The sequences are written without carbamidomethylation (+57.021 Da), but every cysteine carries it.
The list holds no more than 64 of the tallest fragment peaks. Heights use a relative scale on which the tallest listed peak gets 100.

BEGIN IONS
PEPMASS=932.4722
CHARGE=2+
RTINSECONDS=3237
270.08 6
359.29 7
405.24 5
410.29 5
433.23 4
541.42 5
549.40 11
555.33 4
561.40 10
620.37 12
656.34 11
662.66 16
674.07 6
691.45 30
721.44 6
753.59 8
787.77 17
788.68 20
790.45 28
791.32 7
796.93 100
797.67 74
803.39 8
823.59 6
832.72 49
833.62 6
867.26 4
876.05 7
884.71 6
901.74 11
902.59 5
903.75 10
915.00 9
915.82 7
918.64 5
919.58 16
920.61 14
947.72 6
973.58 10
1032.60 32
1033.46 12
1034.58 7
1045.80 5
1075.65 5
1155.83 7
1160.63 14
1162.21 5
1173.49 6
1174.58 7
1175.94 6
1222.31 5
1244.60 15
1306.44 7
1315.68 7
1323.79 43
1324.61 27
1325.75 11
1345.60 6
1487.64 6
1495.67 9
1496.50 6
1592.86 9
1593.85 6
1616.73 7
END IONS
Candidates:
#1 ISAPGDYKIEVAAGDETK	99%
Chemical formula: C81H130N20O30 | Calculated mass: 1862.9262 Da | Cleavages seen: 13 of 17 | Precursor neutral mass: 1862.930 Da | Order not fixed by the main ion series: G5-D6, G14-E16, T17-K18
Identified fragments: y5 549.40; y6 620.37; y7 691.45; y8 790.45; y9 919.58; y10 1032.60; y11 1160.63; y12 1323.79; y12++ 662.66; y14 1495.67; y15 1592.86; y15++ 796.93; y16++ 832.72; y17++ 876.05; b6 541.42; b12 1244.60; b13 1315.68; b16 1616.73; y3-H2O 359.29; y16-H2O++ 823.59; b11-H2O 1155.83; y8 13C 791.32; y10 13C 1033.46; y12 13C 1324.61; y14 13C 1496.50; y15 13C 1593.85

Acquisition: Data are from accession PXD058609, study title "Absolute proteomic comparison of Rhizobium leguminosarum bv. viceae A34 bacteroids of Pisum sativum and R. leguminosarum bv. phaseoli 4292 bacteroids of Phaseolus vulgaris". Bacteroid proteomes of near isogenic Rhizobium leguminosarum strains were compared between pea nodules (bv. viciae A34) and common bean nodules (bv. phaseoli 4292). Absolute protein abundance was measured with a Hi3 spike-in standard, using three biological replicates each run three times. Recorded for this sample: material: root nodule bacteroids. Protein cleavage by trypsin. Fragmentation: CID; instrument: LTQ Orbitrap. MS2 resolution: low (0.5 m/z tolerance).